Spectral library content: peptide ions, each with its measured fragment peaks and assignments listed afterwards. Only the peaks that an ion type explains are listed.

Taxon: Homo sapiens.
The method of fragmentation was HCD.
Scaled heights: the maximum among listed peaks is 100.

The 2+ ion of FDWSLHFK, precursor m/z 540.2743
110.073 11 imm(H)
120.082 100 imm(F)
129.104 5 y_1-H2O
130.088 4 y_1-NH3
147.114 8 y_1
159.093 52 imm(W)
223.158 1 internal LH-CO
235.110 38 a_2
251.153 4 internal LH
257.141 3 internal HF-CO
263.105 28 b_2
274.121 7 internal WS
276.173 2 y_2-H2O
285.137 12 internal HF
294.184 20 y_2
302.116 4 internal DW
320.174 4 internal SLH-H2O
338.185 13 internal SLH
371.139 2 internal DWS-H2O
389.149 2 internal DWS
398.223 3 internal LHF
400.712 18 y_6-NH3(2+)
409.225 11 y_6(2+)
413.233 4 y_3-H2O
431.244 26 y_3
449.184 3 b_3
457.734 1 y_7-H2O(2+)
466.739 6 y_7(2+)
485.257 5 internal SLHF
518.210 2 b_4-H2O
524.267 10 internal WSLH
531.269 2 p-H2O(2+)
536.221 2 b_4
544.329 14 y_4
613.350 2 y_5-H2O
631.363 45 y_5
758.368 4 a_6
768.353 2 b_6-H2O
786.363 8 b_6
799.432 4 y_6-H2O
817.442 61 y_6
914.459 4 y_7-H2O
932.470 36 y_7
Posterior probability: 0.99

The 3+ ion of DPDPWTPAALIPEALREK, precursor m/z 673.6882
102.056 6 imm(E)
129.103 5 y_1-H2O
130.086 4 y_1-NH3
147.113 6 y_1
157.134 3 internal AL-CO
159.092 5 imm(W)
169.097 4 internal PA
171.113 10 internal TP-CO
185.092 16 a_2
185.128 4 internal AL
195.076 3 b_2-H2O
199.109 7 internal TP
199.181 18 internal LI-CO
213.087 22 b_2
227.103 7 internal PE
227.176 13 internal LI
240.134 8 internal PAA
256.145 4 internal PW-CO
284.140 11 internal PW
298.140 4 internal PEA
310.103 5 b_3-H2O
328.114 16 b_3
341.181 2 internal TPAA
353.219 9 internal PAAL
367.174 3 internal PWT-H2O
385.188 11 internal PWT
421.741 42 y_7(2+)
466.303 4 internal PAALI
500.215 4 internal DPWT
616.378 12 y_5
624.313 3 internal PWTPAA
654.388 7 y_12(2+)
694.283 3 b_6-H2O
704.908 4 y_13(2+)
712.292 9 b_6
745.424 9 y_6
825.440 4 y_7-NH3
842.474 100 y_7
846.477 7 y_15(2+)
951.419 18 b_9
955.562 7 y_8
1064.507 13 b_10
1307.771 11 y_12
Posterior probability: 0.99

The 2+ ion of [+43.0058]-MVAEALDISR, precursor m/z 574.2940
143.117 5 internal VA-CO
147.059 32 a_1
158.092 6 y_1-NH3
171.113 5 internal VA
173.092 6 internal AE-CO
175.054 77 b_1
175.119 24 y_1
201.087 13 internal AE
201.123 8 internal IS
229.118 10 internal LD
245.124 6 y_2-NH3
262.151 7 y_2
272.124 9 internal AEA
274.122 43 b_2
300.155 17 internal VAE
345.159 25 b_3
358.207 4 y_3-NH3
371.191 6 internal VAEA
375.234 26 y_3
429.198 5 internal EALD
474.200 8 b_4
490.262 19 y_4
545.237 7 b_5
603.346 22 y_5
658.322 5 b_6
674.383 54 y_6
785.413 7 y_7-H2O
803.425 49 y_7
856.453 5 y_8-H2O
874.462 100 y_8
973.531 33 y_9
Posterior probability: 0.99

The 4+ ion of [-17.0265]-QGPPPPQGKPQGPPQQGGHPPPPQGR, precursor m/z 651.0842
101.072 6 imm(Q)
110.072 16 imm(H)
127.087 16 internal GP-CO
155.082 10 internal GP
167.118 8 internal PP-CO
175.119 3 y_1
195.113 11 internal PP
198.124 5 internal PQ-CO
226.119 18 internal PQ
266.114 85 b_3
277.657 6 y_5(2+)
283.141 6 internal PQG
323.173 7 internal PPQ
326.182 10 y_6(2+)
335.172 20 a_4
363.166 18 b_4
374.709 32 y_7(2+)
380.194 2 internal PPQG
411.236 11 internal PQGK
484.251 7 b_10(2+)
500.261 3 y_10(2+)
508.289 18 internal PPQGK
554.305 10 y_5
577.964 3 y_17(3+)
584.809 7 y_23(4+)
585.057 8 y_23(4+) isotope
605.344 3 internal PPPQGK
676.845 8 y_13(2+)
714.705 35 y_21(3+)
725.373 14 y_14(2+)
747.054 85 y_22(3+)
748.411 100 y_7
753.881 13 y_15(2+)
779.410 18 y_23(3+)
857.923 3 y_17-NH3(2+)
866.437 43 y_17(2+)
999.511 7 y_10
1071.553 6 y_21(2+)
Posterior probability: 0.99

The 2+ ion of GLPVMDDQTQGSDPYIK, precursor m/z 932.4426
129.103 5 y_1-H2O
130.086 5 y_1-NH3
136.076 2 imm(Y)
143.118 2 a_2
147.113 5 y_1
169.134 36 internal PV-CO
171.113 1 b_2
197.128 20 internal PV
233.129 11 internal PY-CO
242.186 2 y_2-H2O
260.197 14 y_2
261.124 19 internal PY
268.166 10 b_3
328.169 5 internal PVM
339.238 2 a_4
362.101 2 internal MDD
367.234 2 b_4
374.207 7 internal PYI
423.262 2 y_3
443.198 11 internal PVMD
460.170 2 internal DDQT
490.161 2 internal MDDQ
520.313 100 y_4
558.223 12 internal PVMDD
635.344 5 y_5
686.285 3 internal PVMDDQ
779.397 15 y_7
847.396 2 y_15(2+)
890.426 3 y_8-NH3
907.443 2 y_8
1008.499 12 y_9
1119.538 3 y_10-NH3
1251.584 5 y_11
1366.598 5 y_12
1497.657 12 y_13
Posterior probability: 0.99